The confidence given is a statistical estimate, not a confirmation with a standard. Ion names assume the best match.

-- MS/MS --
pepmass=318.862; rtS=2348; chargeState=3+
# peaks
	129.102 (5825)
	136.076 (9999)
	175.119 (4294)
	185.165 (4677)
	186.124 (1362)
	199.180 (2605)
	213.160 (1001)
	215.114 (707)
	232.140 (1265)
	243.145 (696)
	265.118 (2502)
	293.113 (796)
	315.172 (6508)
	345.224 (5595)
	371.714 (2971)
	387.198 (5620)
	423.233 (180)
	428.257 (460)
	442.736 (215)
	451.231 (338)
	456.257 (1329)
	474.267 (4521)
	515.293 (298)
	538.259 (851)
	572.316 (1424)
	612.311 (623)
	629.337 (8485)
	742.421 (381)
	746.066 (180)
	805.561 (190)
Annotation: 175.119 (y1+), 387.198 (y3+), 515.293 (y4+), 572.316 (y5+), 629.337 (y6+), 315.172 (y6++), 742.421 (y7+), 371.714 (y7++), 428.257 (y8++), 213.160 (b2+), 612.311 (y6-NH3+), 185.165 (a2+), 186.124 (int(GK)), 243.145 (int(GGK))
Plausible peptides:
- VLIGGKPDR, high, 99%
Calculated monoisotopic mass: 953.5658 Da | Matched intensity: 51% | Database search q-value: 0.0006 | Source protein: Heterogeneous nuclear ribonucleoprotein K (HNRNPK, P61978) | Residues: 193-201 | Taxon: Homo sapiens | Measured neutral mass: 953.564 Da | Specificity: one end was not made by the enzyme | Order not fixed by the main ion series: P7-D8

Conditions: Sample species: Homo sapiens. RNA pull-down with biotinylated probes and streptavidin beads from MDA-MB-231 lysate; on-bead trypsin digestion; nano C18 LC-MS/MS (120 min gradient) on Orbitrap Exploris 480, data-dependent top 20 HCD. Recorded for this sample: strain: MDA-MB-231; material: cell lysate; extract: RNA pull-down with biotinylated antisense probe, on-bead tryptic digest. Protease used: trypsin. Acquired on Orbitrap Exploris 480 with HCD.